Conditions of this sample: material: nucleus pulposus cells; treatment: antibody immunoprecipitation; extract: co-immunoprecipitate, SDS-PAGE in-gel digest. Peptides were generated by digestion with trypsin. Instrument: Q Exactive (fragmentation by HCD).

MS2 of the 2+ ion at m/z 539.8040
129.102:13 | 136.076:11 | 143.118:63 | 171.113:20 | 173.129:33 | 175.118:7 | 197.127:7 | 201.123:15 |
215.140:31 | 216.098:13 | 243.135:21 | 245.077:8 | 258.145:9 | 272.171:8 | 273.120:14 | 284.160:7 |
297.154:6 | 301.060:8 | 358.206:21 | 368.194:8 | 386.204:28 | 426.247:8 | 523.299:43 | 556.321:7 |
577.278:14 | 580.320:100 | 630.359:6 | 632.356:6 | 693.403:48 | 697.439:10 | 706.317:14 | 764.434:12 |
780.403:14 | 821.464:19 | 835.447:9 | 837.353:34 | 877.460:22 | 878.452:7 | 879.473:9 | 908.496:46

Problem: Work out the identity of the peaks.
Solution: a2 at 143.118, b2 at 171.113, internal IS-CO at 173.129, y1 at 175.118, internal IS at 201.123, internal SGA at 216.098, b3 at 258.145, y2 at 272.171, b4-H2O at 297.154, a5 at 358.206, b5-H2O at 368.194, b5 at 386.204, y4 at 426.247, y5 at 523.299, y6 at 580.320, y7 at 693.403, y8 at 764.434, y9 at 821.464, y10 at 908.496

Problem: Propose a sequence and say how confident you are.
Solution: GISGAIGPPGPR - confident, 99%

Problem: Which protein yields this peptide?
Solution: Collagen alpha-1(XII) chain (COL12A1, Q99715), residues 2768 to 2779.

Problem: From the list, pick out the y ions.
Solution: y1, y2, y4, y5, y6, y7, y8, y9 and y10.